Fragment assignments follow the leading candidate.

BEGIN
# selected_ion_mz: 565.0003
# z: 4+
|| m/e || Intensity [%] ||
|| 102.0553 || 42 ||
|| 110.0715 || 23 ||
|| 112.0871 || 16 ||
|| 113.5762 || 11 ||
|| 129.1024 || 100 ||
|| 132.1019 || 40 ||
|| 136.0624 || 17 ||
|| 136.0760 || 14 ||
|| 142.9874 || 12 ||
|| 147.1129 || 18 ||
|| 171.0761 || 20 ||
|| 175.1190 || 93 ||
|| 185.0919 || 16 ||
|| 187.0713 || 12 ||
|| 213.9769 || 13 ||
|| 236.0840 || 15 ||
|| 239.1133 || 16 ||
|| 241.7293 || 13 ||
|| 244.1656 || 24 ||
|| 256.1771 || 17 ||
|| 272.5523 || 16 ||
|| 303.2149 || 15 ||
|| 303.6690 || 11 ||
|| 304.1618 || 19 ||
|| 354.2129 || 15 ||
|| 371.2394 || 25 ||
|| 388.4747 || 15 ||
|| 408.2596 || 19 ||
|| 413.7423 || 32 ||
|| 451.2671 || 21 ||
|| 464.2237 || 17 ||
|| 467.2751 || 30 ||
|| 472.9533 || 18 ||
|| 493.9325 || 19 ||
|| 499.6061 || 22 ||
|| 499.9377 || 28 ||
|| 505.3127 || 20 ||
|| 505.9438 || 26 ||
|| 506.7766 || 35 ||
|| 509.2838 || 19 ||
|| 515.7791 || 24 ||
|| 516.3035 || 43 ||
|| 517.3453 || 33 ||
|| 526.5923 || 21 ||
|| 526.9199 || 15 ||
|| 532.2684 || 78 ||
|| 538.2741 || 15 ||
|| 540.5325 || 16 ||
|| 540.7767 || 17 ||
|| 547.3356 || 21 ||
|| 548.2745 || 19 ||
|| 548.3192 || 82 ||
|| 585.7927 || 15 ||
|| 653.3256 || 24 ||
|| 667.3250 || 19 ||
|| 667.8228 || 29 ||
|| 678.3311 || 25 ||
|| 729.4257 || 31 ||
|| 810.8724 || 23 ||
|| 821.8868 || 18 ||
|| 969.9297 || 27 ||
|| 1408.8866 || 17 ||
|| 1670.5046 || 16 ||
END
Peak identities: -
Plausible peptides: unidentified
Neutral mass: 2255.972 Da

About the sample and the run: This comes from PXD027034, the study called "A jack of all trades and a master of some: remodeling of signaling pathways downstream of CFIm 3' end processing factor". Sample from Homo sapiens. Sample details: material: cultured cells (cell line). The spectra were recorded on Q Exactive HF.